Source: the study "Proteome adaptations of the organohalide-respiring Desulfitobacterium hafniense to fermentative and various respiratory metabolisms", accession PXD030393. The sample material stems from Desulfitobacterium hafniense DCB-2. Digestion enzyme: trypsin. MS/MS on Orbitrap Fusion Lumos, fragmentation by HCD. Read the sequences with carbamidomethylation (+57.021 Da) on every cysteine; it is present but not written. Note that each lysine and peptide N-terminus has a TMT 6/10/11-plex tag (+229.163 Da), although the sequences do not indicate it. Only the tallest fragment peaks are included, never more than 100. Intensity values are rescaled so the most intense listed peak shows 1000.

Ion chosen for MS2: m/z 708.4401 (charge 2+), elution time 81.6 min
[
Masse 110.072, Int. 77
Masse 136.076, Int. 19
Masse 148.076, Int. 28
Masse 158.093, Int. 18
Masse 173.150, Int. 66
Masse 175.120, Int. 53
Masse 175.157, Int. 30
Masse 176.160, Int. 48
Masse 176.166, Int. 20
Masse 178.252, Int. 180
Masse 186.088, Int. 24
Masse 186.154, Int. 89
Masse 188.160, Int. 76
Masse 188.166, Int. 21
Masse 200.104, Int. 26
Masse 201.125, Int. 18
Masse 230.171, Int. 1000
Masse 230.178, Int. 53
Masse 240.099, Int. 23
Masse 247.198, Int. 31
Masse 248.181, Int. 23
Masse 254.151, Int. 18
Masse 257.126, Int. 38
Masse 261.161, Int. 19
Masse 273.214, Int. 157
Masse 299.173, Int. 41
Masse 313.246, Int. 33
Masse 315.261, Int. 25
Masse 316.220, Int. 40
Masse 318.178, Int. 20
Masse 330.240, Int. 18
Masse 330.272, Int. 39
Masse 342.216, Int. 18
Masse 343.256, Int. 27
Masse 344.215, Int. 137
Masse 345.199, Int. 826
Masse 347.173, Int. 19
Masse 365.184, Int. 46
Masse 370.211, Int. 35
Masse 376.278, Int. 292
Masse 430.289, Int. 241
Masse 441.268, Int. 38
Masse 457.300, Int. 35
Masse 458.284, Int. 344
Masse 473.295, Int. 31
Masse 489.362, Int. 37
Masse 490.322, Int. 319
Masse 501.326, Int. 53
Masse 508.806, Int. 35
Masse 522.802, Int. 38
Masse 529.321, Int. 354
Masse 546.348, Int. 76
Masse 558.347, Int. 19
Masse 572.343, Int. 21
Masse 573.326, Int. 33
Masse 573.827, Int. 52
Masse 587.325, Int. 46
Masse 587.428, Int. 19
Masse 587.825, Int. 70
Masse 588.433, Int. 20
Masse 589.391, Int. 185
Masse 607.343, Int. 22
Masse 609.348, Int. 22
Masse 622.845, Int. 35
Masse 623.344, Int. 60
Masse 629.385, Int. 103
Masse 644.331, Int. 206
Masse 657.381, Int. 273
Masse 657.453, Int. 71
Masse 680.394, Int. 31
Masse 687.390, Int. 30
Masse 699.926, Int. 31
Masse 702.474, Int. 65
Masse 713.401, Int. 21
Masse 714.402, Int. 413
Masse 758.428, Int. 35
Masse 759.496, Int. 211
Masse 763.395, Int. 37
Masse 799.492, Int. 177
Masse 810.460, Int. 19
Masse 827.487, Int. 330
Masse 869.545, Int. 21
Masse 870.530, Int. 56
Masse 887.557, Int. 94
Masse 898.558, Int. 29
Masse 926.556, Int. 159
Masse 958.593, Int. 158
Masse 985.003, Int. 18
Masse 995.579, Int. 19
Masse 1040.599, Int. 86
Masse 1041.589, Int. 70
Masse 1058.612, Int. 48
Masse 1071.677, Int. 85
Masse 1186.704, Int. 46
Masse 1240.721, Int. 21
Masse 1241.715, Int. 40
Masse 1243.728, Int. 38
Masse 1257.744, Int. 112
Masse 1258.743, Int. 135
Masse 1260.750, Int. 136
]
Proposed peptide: DIAQGLVNK
ID confidence: firm, 99%
Modifications: only the fixed ones
Calculated monoisotopic mass: 1414.8550 Da
Error: +7.5 ppm
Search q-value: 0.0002
Measured neutral mass: 1414.866 Da
Assignments: 158.09 [int(QG-CO)]; 186.09 [int(QG)]; 200.10 [int(AQ)]; 230.17 [intact tag]; 257.13 [int(AQG)]; 299.17 [int(QGL)]; 345.20 [b1]; 370.21 [int(IAQG)]; 376.28 [y1]; 430.29 [a2]; 458.28 [b2]; 473.30 [y2-NH3]; 490.32 [y2]; 501.33 [a3]; 529.32 [b3]; 589.39 [y3]; 629.39 [a4]; 657.38 [b4]; 699.93 [prec-NH3^2+]; 702.47 [y4]; 714.40 [b5]; 759.50 [y5]; 799.49 [a6]; 810.46 [b6-NH3]; 827.49 [b6]; 870.53 [y6-NH3]; 887.56 [y6]; 898.56 [a7]; 926.56 [b7]; 958.59 [y7]; 1040.60 [b8]; 1071.68 [y8]